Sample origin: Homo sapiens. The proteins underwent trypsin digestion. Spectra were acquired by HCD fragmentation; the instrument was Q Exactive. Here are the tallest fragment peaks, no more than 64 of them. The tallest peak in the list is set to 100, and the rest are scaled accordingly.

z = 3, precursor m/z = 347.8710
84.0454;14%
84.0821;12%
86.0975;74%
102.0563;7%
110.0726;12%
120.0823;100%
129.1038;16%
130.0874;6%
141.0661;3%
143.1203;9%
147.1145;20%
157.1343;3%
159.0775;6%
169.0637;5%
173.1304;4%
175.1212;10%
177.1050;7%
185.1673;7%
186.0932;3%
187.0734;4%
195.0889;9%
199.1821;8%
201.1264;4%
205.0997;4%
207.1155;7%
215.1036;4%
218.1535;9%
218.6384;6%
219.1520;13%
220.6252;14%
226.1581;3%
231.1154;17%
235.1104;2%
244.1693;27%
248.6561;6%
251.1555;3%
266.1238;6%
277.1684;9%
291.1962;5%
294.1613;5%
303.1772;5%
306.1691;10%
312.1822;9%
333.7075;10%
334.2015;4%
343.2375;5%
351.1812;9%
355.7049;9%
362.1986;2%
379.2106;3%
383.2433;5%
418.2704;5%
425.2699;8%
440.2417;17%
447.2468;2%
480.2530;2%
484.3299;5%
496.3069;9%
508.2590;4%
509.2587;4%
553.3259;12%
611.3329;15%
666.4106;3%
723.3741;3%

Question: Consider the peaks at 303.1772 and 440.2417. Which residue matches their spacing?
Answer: Difference 137.0645, in line with histidine (H) (residue mass 137.0589).

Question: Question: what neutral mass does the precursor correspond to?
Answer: It comes to 1040.591 Da, via (m/z − 1.00728) × 3.

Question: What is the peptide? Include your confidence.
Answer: EFVLIHQR (firm)

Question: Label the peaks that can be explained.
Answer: 84.0454: immonium E-H2O, 86.0975: immonium L/I, 102.0563: a1, 110.0726: immonium H, 120.0823: immonium F, 175.1212: y1, 220.6252: y3^2, 277.1684: y4^2, 303.1772: y2, 333.7075: y5^2, 379.2106: int. IHQ, 383.2433: y6^2, 440.2417: y3, 553.3259: y4, 666.4106: y5

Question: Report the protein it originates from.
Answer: Delta(24)-sterol reductase (DHCR24, Q15392), residues 24 to 31.

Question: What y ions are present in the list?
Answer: y1, y2, y3, y4, y5 and y6.